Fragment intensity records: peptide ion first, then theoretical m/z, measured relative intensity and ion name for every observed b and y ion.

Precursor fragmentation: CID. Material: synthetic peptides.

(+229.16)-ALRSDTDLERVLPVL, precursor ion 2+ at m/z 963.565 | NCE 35
301.207 [4] <b1>
328.223 [3] <y3>
414.291 [5] <b2>
441.307 [2] <y4>
494.767 [7] <b7^2+>
527.319 [2] <y9^2+>
551.309 [2] <b8^2+>
570.393 [7] <b3>
615.830 [4] <b9^2+>
657.424 [3] <b4>
678.872 [3] <y12^2+>
693.881 [25] <b10^2+>
696.477 [27] <y6>
743.415 [12] <b11^2+>
756.923 [11] <y13^2+>
772.451 [69] <b5>
799.957 [16] <b12^2+>
813.465 [4] <y14^2+>
825.519 [11] <y7>
848.483 [13] <b13^2+>
873.499 [5] <b6>
898.017 [60] <b14^2+>
938.603 [100] <y8>
988.526 [93] <b7>
1053.630 [4] <y9>
1101.610 [5] <b8>
1154.678 [56] <y10>
1230.653 [16] <b9>
1269.705 [3] <y11>
1356.737 [7] <y12>

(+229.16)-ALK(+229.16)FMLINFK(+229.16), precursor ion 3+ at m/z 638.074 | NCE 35
301.207 [1] <b1>
376.276 [12] <y1>
386.278 [2] <b3^2+>
459.812 [4] <b4^2+>
523.344 [5] <y2>
525.333 [17] <b5^2+>
571.336 [1] <y7^2+>
581.875 [100] <b6^2+>
695.438 [7] <b8^2+>
749.965 [2] <y8^2+>
750.471 [7] <y4>
768.972 [3] <b9^2+>
806.507 [3] <y9^2+>
863.555 [3] <y5>

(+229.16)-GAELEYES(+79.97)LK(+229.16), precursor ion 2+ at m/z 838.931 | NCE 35
287.192 [9] <b1>
358.229 [14] <b2>
376.276 [71] <y1>
474.736 [3] <y5^2+>
487.271 [43] <b3>
489.360 [100] <y2>
600.355 [25] <b4>
656.358 [32] <y3>
660.320 [2] <y8^2+>
695.839 [2] <y9^2+>
729.398 [86] <b5>
785.401 [18] <y4>
892.461 [26] <b6>
948.464 [20] <y5>
1021.504 [40] <b7>
1077.507 [5] <y6>
1188.502 [3] <b8>
1190.591 [14] <y7>
1301.586 [11] <b9>
1319.633 [8] <y8>
1390.670 [2] <y9>

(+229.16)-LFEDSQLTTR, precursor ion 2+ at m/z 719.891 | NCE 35
343.254 [27] <b1>
377.214 [3] <y3>
490.298 [17] <y4>
618.357 [5] <y5>
619.365 [38] <b3>
705.389 [100] <y6>
734.392 [84] <b4>
820.416 [19] <y7>
821.424 [10] <b5>
949.458 [32] <y8>
1062.567 [16] <b7>
1096.527 [54] <y9>
1163.615 [6] <b8>
1264.662 [17] <b9>

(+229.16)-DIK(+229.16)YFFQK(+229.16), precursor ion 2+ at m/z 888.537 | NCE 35
345.197 [4] <b1>
376.276 [5] <y1>
458.281 [1] <b2>
504.334 [4] <y2>
563.339 [1] <b5^2+>
636.873 [1] <b6^2+>
651.403 [6] <y3>
659.900 [5] <y6^2+>
700.903 [4] <b7^2+>
716.442 [100] <y7^2+>
798.471 [7] <y4>
815.539 [7] <b3>
961.534 [10] <y5>
978.602 [4] <b4>
1125.671 [5] <b5>
1272.739 [6] <b6>
1318.792 [4] <y6>
1400.798 [7] <b7>
1431.876 [4] <y7>

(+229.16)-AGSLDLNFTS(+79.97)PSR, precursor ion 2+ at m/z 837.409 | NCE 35
262.151 [2] <y2>
301.207 [7] <b1>
358.229 [6] <b2>
359.204 [59] <y3>
387.663 [4] <y6^2+>
444.684 [5] <y7^2+>
445.261 [5] <b3>
501.226 [6] <y8^2+>
526.202 [4] <y4>
558.345 [17] <b4>
615.282 [11] <y10^2+>
627.250 [7] <y5>
658.798 [3] <y11^2+>
673.372 [100] <b5>
687.308 [6] <y12^2+>
774.318 [42] <y6>
786.456 [26] <b6>
888.361 [12] <y7>
900.499 [18] <b7>
1001.445 [35] <y8>
1047.567 [26] <b8>
1116.472 [5] <y9>
1148.615 [6] <b9>
1229.556 [7] <y10>
1315.613 [4] <b10>
1316.588 [6] <y11>
1373.610 [6] <y12>
1499.698 [5] <b12>

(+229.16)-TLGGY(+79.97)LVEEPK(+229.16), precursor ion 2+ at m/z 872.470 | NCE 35
331.218 [9] <b1>
376.276 [13] <y1>
444.302 [17] <b2>
472.287 [4] <y6^2+>
473.328 [100] <y2>
501.323 [8] <b3>
558.345 [5] <b4>
602.371 [22] <y3>
731.414 [21] <y4>
801.375 [11] <b5>
830.482 [12] <y5>
914.459 [12] <b6>
943.566 [8] <y6>
1013.527 [19] <b7>
1142.570 [35] <b8>
1186.596 [2] <y7>
1243.617 [12] <y8>
1271.612 [73] <b9>
1300.639 [24] <y9>
1368.665 [3] <b10>
1413.723 [7] <y10>

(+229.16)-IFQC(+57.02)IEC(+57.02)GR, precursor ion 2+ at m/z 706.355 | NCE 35
232.140 [2] <y2>
343.254 [35] <b1>
392.171 [41] <y3>
490.323 [25] <b2>
521.214 [8] <y4>
618.381 [28] <b3>
634.298 [11] <y5>
778.412 [33] <b4>
794.328 [24] <y6>
891.496 [28] <b5>
922.387 [22] <y7>
1020.539 [75] <b6>
1069.455 [100] <y8>
1180.569 [11] <b7>
1237.591 [11] <b8>